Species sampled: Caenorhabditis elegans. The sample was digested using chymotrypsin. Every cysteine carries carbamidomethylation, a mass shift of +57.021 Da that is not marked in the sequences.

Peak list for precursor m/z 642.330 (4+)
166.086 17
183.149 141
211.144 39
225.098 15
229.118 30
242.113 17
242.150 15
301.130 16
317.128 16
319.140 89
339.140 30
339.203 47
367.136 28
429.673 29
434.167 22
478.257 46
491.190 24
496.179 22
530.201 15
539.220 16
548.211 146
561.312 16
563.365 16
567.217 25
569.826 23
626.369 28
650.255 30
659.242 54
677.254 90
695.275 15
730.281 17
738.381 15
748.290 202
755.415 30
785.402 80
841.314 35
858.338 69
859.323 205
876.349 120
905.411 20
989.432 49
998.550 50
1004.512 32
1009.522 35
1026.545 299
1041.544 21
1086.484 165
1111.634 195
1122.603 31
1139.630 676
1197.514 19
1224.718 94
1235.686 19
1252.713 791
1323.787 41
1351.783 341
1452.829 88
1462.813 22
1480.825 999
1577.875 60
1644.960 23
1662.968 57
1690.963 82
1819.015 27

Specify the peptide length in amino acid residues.
23 residues in total.

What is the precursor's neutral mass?
The neutral mass is 2565.291 Da, from (m/z − 1.00728) × 4.

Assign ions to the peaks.
319.140 = y2 +HY; 434.167 = y3 +D; 491.190 = y4 +G; 548.211 = y5 +G; 677.254 = y6 +E; 748.290 = y7 +A; 876.349 = y8 +Q; 989.432 = y9 +I; 1086.484 = y10 +P; 785.402 = b6; 478.257 = b8(2+) +VA; 1026.545 = b9 +A; 1139.630 = b10 +I; 1252.713 = b11 +I; 1351.783 = b12 +V; 1480.825 = b13 +E; 1577.875 = b14 +P; 1690.963 = b15 +I; 1819.015 = b16 +Q; 301.130 = y2-H2O; 530.201 = y5-H2O; 659.242 = y6-H2O; 730.281 = y7-H2O; 858.338 = y8-H2O; 859.323 = y8-NH3; 429.673 = y8-H2O(2+); 1197.514 = y11-H2O; 1009.522 = b9-NH3; 1122.603 = b10-NH3; 561.312 = b10-H2O(2+); 1235.686 = b11-NH3; 1462.813 = b13-H2O; 998.550 = a9; 1111.634 = a10; 1224.718 = a11; 1323.787 = a12; 1452.829 = a13; 1662.968 = a15; 183.149 = int. PI-CO; 211.144 = int. PI; 229.118 = int. VE; 242.150 = int. IQ; 339.203 = int. PIQ; 367.136 = int. GGDH

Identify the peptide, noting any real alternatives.
KRRDNDVAAIIVEPIQAEGGDHY
Confidence: 99%
Other possibilities: none in contention

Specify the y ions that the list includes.
y2, y3, y4, y5, y6, y7, y8, y9 and y10.

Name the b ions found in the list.
b6, b8, b9, b10, b11, b12, b13, b14, b15 and b16.

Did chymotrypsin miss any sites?
Zero missed sites.